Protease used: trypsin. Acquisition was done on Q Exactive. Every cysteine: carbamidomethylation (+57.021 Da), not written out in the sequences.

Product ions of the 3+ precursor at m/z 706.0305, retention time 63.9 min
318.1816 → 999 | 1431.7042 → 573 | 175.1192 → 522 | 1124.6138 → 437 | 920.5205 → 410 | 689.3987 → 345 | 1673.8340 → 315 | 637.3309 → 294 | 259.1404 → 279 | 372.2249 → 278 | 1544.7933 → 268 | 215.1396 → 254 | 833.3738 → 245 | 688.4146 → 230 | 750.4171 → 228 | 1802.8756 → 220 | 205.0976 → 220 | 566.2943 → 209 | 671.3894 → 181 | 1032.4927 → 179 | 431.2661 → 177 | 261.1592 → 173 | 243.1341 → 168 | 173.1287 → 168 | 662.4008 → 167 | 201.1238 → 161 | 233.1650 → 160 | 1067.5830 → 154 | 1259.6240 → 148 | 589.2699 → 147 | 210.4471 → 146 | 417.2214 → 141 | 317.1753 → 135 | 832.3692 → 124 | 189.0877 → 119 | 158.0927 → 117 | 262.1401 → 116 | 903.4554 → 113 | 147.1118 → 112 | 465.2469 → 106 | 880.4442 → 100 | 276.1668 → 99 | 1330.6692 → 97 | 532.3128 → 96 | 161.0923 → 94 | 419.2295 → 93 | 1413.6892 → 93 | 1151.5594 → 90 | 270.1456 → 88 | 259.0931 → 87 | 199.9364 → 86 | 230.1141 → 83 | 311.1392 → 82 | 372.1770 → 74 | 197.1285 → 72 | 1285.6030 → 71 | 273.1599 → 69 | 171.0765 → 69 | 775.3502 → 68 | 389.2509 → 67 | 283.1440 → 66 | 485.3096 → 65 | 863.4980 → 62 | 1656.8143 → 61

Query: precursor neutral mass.
The calculation (m/z − 1.00728) × 3 returns 2115.070 Da.

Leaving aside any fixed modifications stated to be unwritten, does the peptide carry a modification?
No, none.

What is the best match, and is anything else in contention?
LSLEEITANIEERDQIDK (secure)

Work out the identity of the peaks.
1431.7042 = y12+; 1673.8340 = y14+; 1544.7933 = y13+; 1802.8756 = y15+; 1032.4927 = y8+; 173.1287 = a2+; 201.1238 = b2+; 1259.6240 = y10+; 262.1401 = y2+; 903.4554 = y7+; 147.1118 = y1+; 1330.6692 = y11+; 1413.6892 = y12-H2O+; 372.1770 = LEE internal; 1656.8143 = y14-NH3+

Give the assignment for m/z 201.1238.
The peak at m/z 201.1238 is assigned to b2+, which represents the first 2 residues (LS), charge 1+.

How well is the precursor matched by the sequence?
Since the calculated m/z is 706.0305, the error works out to +0.1 ppm.